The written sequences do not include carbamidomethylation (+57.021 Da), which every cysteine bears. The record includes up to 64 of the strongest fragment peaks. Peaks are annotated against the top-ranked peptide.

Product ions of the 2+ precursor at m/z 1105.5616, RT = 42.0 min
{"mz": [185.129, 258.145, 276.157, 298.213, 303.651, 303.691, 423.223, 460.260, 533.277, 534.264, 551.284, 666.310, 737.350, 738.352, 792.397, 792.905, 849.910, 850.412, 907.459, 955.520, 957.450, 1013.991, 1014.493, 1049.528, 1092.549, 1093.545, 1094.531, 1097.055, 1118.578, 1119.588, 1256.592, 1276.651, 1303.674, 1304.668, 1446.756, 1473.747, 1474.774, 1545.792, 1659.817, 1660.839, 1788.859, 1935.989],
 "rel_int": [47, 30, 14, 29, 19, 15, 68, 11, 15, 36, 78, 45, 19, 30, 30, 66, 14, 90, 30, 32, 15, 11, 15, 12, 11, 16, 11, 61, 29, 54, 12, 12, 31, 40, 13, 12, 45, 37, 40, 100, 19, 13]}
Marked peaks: 276.157 y2, 423.223 y3, 551.284 y4, 666.310 y5, 737.350 y6, 907.459 y8, 1092.549 y10, 792.397 y14 2+, 849.910 y15 2+, 185.129 b2, 298.213 b3, 955.520 b9, 1118.578 b10, 1303.674 b12, 1473.747 b14, 1659.817 b16, 258.145 y2-H2O, 533.277 y4-H2O, 534.264 y4-NH3, 1097.055 precursor-NH3 2+, 1304.668 b12 isotope
Candidates:
  IAIVDDRTAYGQGLADQFEK [high]
Modified residues: none; Chemical formula: C97H152N26O33; Theoretical neutral mass: 2209.1015 Da; Precursor error: +3.2 ppm; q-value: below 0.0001

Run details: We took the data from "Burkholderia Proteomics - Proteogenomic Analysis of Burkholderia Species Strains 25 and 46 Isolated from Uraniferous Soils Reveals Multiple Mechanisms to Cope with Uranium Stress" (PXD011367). The analysed material came from Burkholderia sp. H5.7(2011). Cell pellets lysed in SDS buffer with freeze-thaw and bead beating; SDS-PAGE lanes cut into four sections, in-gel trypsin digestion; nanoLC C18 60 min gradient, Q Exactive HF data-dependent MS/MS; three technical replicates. Sample conditions: strain: SRS-46; genome: SAMN08567954; material: cells; treatment: uranyl nitrate; dose: 1000 µM uranium; time: 1 day; medium: 4 M medium with 0.04% yeast extract. Proteins were subjected to digestion with trypsin.